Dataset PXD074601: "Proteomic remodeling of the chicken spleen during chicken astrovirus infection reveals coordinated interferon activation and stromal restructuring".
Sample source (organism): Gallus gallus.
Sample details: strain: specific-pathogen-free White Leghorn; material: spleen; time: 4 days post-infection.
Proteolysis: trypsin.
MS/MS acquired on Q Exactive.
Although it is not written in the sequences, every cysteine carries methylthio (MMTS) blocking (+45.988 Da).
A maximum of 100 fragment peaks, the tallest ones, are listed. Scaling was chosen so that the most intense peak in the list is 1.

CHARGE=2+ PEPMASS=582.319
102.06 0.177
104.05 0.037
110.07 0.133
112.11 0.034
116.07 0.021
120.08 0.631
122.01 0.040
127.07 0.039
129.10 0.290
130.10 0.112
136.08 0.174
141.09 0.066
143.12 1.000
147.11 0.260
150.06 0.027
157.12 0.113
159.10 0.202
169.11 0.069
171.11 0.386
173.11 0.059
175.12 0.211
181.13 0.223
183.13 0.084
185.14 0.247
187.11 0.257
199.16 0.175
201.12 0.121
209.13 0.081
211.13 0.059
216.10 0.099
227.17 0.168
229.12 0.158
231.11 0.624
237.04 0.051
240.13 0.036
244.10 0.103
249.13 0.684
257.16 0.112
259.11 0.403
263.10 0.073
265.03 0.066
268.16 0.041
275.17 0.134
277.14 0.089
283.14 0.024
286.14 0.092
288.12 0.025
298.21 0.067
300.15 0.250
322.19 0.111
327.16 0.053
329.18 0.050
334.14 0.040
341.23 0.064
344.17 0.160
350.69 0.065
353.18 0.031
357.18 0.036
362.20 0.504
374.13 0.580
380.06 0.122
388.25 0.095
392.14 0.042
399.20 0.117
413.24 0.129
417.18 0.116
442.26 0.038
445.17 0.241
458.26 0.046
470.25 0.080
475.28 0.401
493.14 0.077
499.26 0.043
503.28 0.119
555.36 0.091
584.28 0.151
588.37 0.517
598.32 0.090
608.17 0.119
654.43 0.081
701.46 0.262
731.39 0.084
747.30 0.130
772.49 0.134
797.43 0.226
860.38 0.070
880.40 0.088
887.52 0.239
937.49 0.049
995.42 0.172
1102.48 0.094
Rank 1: EFDALLINTK (confident)
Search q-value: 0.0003
Protein's organism: Gallus gallus
Observed mass: 1162.623 Da
Order taken from the database: E1-F2, N8-T9
Ion assignments:
249.13  a2
120.08  Imm-F
374.13  b3-H2O
588.37  y5
362.20  y3
259.11  b2-H2O
475.28  y4
701.46  y6
147.11  y1
445.17  b4-H2O
887.52  y8
102.06  a1
772.49  y7
413.24  DALL internal
329.18  INT internal
458.26  y4-NH3
392.14  b3
334.14  FDA internal
442.26  LINT internal